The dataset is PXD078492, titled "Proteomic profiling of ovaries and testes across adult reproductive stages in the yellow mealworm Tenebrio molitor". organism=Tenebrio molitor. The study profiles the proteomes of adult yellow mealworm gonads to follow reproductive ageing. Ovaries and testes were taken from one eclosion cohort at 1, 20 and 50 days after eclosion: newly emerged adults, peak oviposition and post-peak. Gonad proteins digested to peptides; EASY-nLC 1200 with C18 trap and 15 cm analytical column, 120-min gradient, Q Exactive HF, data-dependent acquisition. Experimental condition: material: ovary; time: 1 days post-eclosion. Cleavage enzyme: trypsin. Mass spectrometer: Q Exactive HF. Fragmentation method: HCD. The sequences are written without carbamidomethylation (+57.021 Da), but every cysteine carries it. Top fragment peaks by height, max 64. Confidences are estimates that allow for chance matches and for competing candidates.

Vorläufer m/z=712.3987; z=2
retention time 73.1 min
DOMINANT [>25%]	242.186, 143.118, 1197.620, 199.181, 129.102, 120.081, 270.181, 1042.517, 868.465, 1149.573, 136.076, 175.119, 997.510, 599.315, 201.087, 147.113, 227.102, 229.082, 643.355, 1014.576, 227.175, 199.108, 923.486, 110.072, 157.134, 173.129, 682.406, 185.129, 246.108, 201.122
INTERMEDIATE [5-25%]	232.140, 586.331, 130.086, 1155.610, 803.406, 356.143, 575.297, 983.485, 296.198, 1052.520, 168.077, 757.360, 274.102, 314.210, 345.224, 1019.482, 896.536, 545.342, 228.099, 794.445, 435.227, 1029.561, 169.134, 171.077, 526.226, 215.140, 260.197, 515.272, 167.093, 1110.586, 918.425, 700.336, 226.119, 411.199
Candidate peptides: {"LISLEGEHSIIGR": "99%"}
Elemental formula: C62H106N18O20
Calculated monoisotopic mass: 1422.7831 Da
Share of listed intensity explained: 27%
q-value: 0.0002
Protein match: Superoxide dismutase [Cu-Zn] (A0A076G467)
Location: 102-114
Protein's organism: Tenebrio molitor
Observed mass: 1422.783 Da
Peak identities: 110.072 (immonium H), 175.119 (y1), 199.181 (a2), 227.175 (b2), 232.140 (y2), 296.198 (b3-H2O), 314.210 (b3), 345.224 (y3), 545.342 (y5), 599.315 (y11 2+), 682.406 (y6), 868.465 (y8), 997.510 (y9), 1110.586 (y10), 1197.620 (y11)